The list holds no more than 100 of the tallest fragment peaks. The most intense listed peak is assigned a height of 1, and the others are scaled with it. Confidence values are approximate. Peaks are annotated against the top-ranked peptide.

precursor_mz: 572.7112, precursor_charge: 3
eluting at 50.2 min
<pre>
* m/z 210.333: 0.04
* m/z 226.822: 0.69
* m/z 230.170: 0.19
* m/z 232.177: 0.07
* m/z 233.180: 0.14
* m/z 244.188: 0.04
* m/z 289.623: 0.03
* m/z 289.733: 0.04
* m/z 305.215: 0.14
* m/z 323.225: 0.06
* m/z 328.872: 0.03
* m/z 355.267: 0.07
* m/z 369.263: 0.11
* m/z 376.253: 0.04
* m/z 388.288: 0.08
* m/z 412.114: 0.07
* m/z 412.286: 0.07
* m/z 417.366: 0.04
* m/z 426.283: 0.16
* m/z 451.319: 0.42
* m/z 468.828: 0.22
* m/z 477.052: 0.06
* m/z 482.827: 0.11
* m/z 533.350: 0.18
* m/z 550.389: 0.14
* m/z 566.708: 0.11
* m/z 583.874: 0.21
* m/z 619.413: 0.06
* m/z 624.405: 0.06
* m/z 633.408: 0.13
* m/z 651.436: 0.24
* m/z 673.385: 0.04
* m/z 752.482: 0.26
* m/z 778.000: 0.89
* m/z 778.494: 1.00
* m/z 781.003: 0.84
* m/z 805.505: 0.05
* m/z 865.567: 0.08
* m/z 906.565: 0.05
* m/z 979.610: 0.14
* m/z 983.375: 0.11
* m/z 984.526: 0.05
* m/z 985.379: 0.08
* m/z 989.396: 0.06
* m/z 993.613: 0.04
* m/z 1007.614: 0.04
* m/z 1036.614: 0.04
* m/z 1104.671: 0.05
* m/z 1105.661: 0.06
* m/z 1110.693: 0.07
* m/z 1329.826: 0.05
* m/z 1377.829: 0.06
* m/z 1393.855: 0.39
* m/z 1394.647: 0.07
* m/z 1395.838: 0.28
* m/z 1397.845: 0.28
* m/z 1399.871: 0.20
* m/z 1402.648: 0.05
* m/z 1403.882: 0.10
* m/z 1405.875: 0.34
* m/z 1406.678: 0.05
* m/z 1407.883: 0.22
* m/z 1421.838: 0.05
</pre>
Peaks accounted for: 451.32 (y1 +K(+304.21)), 550.39 (y2 +V), 651.44 (y3 +T), 752.48 (y4 +T), 865.57 (y5 +L), 979.61 (y6 +N), 369.26 (b1++ +(+304.21)-K(+304.21)), 426.28 (b2++ +N), 482.83 (b3++ +L), 533.35 (b4++ +T), 583.87 (b5++ +T), 633.41 (b6++ +V), 624.41 (b6-H2O++), 566.71 (prec-H2O+++), 305.22 (tag ion)
Match: (+304.21)-K(+304.21)NLTTVK(+304.21) 99%
Modifications: a TMTpro tag on the N-terminus, a TMTpro tag on K1 and a TMTpro tag on K7; Chemical formula: C59[13C]21H141N13[15N]6O20; Precursor mass error: -0.5 ppm; Matched intensity: 24%; Backbone bonds with an ion: 6 of 6; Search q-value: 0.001; Protein match: diguanylate cyclase (Bd1434, Q6MN29); Location: 222-228; Observed mass: 1715.112 Da; Residues whose order the peaks leave open: none

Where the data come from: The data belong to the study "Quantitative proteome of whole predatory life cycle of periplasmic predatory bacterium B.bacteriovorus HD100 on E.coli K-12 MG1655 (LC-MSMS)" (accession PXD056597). Species of origin: Bdellovibrio bacteriovorus HD100. Recorded for this sample: strain: HD100 and K-12 MG1655; material: cell pellet; genotype: wild type; medium: Ca/HEPES buffer. The protease here was trypsin. Data acquired on Orbitrap Fusion Lumos.